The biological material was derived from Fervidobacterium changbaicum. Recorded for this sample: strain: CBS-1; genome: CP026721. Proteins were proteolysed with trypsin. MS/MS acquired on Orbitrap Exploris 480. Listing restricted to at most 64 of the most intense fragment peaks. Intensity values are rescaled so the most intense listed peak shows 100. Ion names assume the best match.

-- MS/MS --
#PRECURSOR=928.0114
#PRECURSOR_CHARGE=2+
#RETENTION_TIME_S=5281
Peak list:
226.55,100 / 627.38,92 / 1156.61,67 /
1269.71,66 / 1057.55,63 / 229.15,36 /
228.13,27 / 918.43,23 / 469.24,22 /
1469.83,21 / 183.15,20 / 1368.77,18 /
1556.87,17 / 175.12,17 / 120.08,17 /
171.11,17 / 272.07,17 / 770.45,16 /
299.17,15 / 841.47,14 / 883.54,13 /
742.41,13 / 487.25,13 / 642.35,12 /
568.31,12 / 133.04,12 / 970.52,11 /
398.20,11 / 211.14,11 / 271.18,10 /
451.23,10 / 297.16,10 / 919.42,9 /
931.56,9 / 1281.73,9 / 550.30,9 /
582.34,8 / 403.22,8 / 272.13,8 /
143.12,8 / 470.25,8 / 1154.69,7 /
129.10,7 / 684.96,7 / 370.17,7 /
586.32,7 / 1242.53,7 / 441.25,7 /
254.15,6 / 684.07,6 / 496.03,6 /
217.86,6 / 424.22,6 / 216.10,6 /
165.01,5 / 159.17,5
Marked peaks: 627.38 (y5); 742.41 (y6 +D); 841.47 (y7 +V); 970.52 (y8 +E); 1057.55 (y9 +S); 1156.61 (y10 +V); 1269.71 (y11 +I); 1368.77 (y12 +V); 1469.83 (y13 +T); 1556.87 (y14 +S); 171.11 (b2 +VA); 228.13 (b3 +G); 299.17 (b4 +A); 487.25 (b6 +ST); 586.32 (b7 +V); 469.24 (b6-18); 568.31 (b7-18); 143.12 (a2); 271.18 (a4); 183.15 (int PL-28); 211.14 (int PL); 216.10 (int GAS)
Proposed peptides: {"VAGASTVIVSEVDPLRIE": "firm, 99%"}
Molecular formula: C81H139N21O28
Cleavages seen: 12 of 17
Taxon: Fervidobacterium changbaicum
Specificity: one end was not made by the enzyme